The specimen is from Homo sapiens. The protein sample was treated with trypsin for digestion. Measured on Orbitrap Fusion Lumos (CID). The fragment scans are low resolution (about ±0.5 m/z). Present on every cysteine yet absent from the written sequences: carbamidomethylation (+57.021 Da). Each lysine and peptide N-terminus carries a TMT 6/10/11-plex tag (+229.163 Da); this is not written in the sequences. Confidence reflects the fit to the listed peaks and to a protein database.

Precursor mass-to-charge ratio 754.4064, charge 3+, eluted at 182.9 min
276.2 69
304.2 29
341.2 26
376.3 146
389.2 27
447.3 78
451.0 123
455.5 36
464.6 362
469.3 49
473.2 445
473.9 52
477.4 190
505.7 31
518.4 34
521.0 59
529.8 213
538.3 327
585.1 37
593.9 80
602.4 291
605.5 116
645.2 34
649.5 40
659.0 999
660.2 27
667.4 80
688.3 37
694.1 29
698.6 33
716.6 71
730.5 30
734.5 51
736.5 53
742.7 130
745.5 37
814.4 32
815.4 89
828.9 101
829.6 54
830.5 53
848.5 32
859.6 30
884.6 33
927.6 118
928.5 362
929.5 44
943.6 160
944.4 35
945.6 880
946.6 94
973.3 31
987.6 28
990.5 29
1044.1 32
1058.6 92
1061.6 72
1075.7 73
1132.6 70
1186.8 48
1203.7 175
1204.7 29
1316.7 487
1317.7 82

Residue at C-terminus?
Lysine [K].

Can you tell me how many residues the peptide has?
Peptide length = 14 residues.

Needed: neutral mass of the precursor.
The expression (m/z − 1.00728) × 3 evaluates to 2260.197 Da.

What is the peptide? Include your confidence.
FYM[Oxidation]QIFQLPNEQTK
Estimated probability: 0.99

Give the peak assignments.
b8(2+) at 659.0 | y6 at 945.6 | b8 at 1316.7 | y6(2+) at 473.2 | b5 at 928.5 | b6(2+) at 538.3 | b7(2+) at 602.4 | y7(2+) at 529.8 | y2 at 477.4 | b7 at 1203.7 | y1 at 376.3 | y6-H2O at 927.6 | y3 at 605.5 | b11(2+) at 828.9 | y6 M+1 at 946.6 | y7 at 1058.6 | b4 at 815.4 | b8 M+1 at 1317.7 | y8(2+) at 593.9 | y9(2+) at 667.4 | b6 at 1075.7 | y4-H2O at 716.6 | y4 at 734.5 | y8 at 1186.8 | b5 M+1 at 929.5 | y5 at 848.5 | b7 M+1 at 1204.7